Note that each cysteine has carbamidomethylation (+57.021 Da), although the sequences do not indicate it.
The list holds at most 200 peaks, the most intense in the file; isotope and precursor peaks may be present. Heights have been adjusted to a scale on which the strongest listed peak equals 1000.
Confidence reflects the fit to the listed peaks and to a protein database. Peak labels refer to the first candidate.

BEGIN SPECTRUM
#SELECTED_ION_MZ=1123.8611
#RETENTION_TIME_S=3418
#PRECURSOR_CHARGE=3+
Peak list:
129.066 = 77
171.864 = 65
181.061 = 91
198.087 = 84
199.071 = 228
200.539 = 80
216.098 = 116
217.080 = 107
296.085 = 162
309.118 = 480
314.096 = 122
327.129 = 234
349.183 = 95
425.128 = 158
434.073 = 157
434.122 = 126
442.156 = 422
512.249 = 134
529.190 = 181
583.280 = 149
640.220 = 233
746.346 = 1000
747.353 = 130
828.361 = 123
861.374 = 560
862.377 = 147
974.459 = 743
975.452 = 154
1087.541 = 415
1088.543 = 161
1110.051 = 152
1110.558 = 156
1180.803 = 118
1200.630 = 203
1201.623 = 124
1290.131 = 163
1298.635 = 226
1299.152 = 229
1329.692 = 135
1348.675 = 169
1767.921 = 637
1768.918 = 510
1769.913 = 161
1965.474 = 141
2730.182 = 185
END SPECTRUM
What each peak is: y3 = 349.18 | y4 = 512.25 | y5 = 583.28 | y6 = 746.35 | y7 = 861.37 | y8 = 974.46 | y9 = 1087.54 | y10 = 1200.63 | y11 = 1329.69 | y15 = 1767.92 | y19^2+ = 1110.05 | b2 = 217.08 | b2-18 = 199.07 | b3-18 = 327.13 | b4-18 = 442.16 | b5-18 = 529.19 | int(SQ-18) = 198.09 | int(SQ) = 216.10 | y6 isotope = 747.35 | y7 isotope = 862.38 | y9 isotope = 1088.54 | y19^2+ isotope = 1110.56 | y15 isotope = 1768.92 | y15 2nd isotope = 1769.91
Match: ESQDSEVNFDNSIHPEVLELLLDYAYSSR
Estimated probability: 90%
Not ruled out: none in contention
Mods: none | Calculated monoisotopic mass: 3368.5685 Da | Mass error: -2.1 ppm | Precursor neutral mass: 3368.561 Da | Order not shown by the fragments: E1-S2, Q3-D10, N11-H14, P15-L18, S27-R29

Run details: Taxon: Homo sapiens. Cleavage enzyme: trypsin. Peptide fragmentation: HCD.